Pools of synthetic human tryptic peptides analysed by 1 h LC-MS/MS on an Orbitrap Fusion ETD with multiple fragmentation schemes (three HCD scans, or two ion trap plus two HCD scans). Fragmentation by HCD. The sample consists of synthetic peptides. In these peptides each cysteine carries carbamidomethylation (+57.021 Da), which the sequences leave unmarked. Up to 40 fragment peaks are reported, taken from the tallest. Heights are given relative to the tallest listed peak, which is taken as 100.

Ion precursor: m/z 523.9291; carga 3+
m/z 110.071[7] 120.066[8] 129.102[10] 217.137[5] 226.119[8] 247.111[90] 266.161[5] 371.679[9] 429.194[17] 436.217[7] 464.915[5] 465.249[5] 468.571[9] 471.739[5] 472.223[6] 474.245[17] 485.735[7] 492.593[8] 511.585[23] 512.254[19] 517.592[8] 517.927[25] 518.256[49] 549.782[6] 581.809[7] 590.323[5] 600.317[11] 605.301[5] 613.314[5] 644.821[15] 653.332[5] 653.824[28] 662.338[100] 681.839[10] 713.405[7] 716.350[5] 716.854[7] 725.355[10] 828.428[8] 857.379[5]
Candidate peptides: {"HKFAEEDLKPQPM": "very strong, 99%"}
PTMs: none; Theoretical neutral mass: 1568.7657 Da; Explained intensity: 69%; Order not fixed by the main ion series: F3-E5, P10-Q11, P12-M13
Assignments: 247.111 is y2, 472.223 is y4, 600.317 is y5, 713.405 is y6, 828.428 is y7, 716.854 is y12 2+, 266.161 is b2, 613.314 is b5, 371.679 is b6 2+, 857.379 is b7, 429.194 is b7 2+, 485.735 is b8 2+, 549.782 is b9 2+, 662.338 is b11 2+, 653.332 is b11-H2O 2+, 653.824 is b11-NH3 2+, 517.927 is prec-H2O 3+, 518.256 is prec-NH3 3+, 226.119 is PQ internal, 110.071 is H immonium